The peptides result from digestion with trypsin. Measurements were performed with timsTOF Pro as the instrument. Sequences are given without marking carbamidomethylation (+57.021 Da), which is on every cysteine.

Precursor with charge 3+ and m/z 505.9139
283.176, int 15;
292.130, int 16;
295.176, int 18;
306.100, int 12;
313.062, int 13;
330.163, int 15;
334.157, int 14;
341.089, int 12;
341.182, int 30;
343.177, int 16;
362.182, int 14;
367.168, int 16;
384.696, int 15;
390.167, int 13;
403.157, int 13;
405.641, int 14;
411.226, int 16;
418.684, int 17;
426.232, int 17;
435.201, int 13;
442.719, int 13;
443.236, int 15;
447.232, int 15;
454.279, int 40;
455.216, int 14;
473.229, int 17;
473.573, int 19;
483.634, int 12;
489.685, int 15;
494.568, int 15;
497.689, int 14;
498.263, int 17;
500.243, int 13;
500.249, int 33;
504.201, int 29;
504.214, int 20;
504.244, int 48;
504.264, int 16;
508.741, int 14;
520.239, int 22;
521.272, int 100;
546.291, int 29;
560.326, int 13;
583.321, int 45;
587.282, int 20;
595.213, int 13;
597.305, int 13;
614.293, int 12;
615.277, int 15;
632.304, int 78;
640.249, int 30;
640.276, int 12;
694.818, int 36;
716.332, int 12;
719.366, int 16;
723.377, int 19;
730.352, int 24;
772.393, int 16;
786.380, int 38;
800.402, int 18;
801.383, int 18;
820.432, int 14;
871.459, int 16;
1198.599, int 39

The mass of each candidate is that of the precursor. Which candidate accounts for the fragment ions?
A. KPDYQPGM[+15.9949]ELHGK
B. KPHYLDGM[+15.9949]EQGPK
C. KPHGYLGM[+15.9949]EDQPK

A = KPDYQPGM[+15.9949]ELHGK.

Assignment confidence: 99%
Ions assigned: b5 (632.304) | b4 (504.244) | y5 (583.321) | y4 (454.279) | b7 (786.380) | b3 (341.182) | y6 (730.352) | y7-CH4SO (723.377) | b5-NH3 (615.277) | y8-CH4SO (820.432) | parent-NH3(3+) (500.243) | internal-M[+15.9949]EL (390.167) | y8(2+) (442.719) | b5-H2O (614.293)